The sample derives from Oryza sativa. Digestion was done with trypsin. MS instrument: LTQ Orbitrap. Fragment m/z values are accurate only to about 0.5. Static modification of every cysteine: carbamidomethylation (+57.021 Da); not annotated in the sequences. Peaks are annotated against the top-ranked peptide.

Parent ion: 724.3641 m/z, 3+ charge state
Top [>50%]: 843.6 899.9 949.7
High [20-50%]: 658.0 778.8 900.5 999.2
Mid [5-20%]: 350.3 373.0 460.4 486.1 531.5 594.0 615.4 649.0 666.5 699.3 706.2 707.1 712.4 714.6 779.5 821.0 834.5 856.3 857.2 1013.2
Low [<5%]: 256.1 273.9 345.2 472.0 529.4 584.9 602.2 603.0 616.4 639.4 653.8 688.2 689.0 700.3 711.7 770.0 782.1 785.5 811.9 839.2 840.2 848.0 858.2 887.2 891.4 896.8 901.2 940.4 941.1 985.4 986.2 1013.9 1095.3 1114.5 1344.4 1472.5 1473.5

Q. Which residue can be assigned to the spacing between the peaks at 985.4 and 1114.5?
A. The spacing of 129.1 matches glutamate (E), whose residue mass is 129.0.

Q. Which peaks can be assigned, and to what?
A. 256.1 b3-18 | 273.9 b3 | 373.0 b4 | 460.4 y5 | 486.1 b5 | 529.4 y11(2+) | 594.0 y12(2+) | 602.2 y7 | 658.0 y13(2+) | 666.5 y19(3+) | 699.3 y8 | 700.3 y8+i | 714.6 y14(2+) | 778.8 y15(2+) | 785.5 b14(2+) | 821.0 b15(2+) | 843.6 y16(2+) | 856.3 b16(2+) | 899.9 y17(2+) | 949.7 y18(2+) | 985.4 b9 | 999.2 y19(2+) | 1114.5 b10 | 1344.4 b12 | 1472.5 b13 | 1473.5 b13+i

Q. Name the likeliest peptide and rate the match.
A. SSVVIEEIQEDDKPAAGGAQK, high, 99%